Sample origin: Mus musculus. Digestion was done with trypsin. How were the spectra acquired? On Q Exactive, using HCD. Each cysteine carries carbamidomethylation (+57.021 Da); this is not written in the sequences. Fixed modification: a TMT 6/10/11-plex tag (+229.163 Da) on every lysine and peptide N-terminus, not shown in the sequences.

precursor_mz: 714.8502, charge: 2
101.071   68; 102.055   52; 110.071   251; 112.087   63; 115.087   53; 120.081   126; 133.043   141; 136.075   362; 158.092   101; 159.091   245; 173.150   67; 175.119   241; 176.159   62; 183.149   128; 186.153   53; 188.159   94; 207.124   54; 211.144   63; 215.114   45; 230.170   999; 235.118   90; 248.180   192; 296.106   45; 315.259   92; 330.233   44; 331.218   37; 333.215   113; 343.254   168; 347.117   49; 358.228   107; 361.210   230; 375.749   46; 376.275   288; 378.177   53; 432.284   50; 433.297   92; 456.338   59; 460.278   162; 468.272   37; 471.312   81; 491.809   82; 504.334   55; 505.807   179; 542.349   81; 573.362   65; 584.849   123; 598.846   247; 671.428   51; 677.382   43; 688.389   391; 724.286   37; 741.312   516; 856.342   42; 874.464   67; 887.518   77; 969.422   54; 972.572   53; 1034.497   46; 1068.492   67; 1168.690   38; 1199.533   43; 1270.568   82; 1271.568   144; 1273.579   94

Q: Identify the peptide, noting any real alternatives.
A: MVLDWCYGR
Chance of being right: 99%

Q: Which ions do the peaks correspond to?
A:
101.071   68 ?; 102.055   52 ?; 110.071   251 ?; 112.087   63 imm R-NH3; 115.087   53 ?; 120.081   126 ?; 133.043   141 imm C(cam); 136.075   362 imm Y; 158.092   101 y1-NH3; 159.091   245 imm W; 173.150   67 ?; 175.119   241 y1; 176.159   62 ?; 183.149   128 ?; 186.153   53 ?; 188.159   94 ?; 207.124   54 ?; 211.144   63 ?; 215.114   45 y2-NH3; 230.170   999 whole tag; 235.118   90 ?; 248.180   192 ?; 296.106   45 ?; 315.259   92 ?; 330.233   44 ?; 331.218   37 ?; 333.215   113 a1; 343.254   168 ?; 347.117   49 ?; 358.228   107 ?; 361.210   230 b1; 375.749   46 ?; 376.275   288 ?; 378.177   53 y3-NH3; 432.284   50 a2; 433.297   92 ?; 456.338   59 ?; 460.278   162 b2; 468.272   37 ?; 471.312   81 ?; 491.809   82 ?; 504.334   55 ?; 505.807   179 ?; 542.349   81 ?; 573.362   65 b3; 584.849   123 ?; 598.846   247 ?; 671.428   51 ?; 677.382   43 ?; 688.389   391 b4; 724.286   37 y5-NH3; 741.312   516 y5; 856.342   42 y6; 874.464   67 b5; 887.518   77 ?; 969.422   54 y7; 972.572   53 ?; 1034.497   46 b6; 1068.492   67 y8; 1168.690   38 ?; 1199.533   43 ?; 1270.568   82 ?; 1271.568   144 ?; 1273.579   94 ?

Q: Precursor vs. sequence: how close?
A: theoretical_mz=714.8519; error=-2.4 ppm.

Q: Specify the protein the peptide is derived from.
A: NLR family member X1 (Nlrx1, Q3TL44), residues 179 to 187.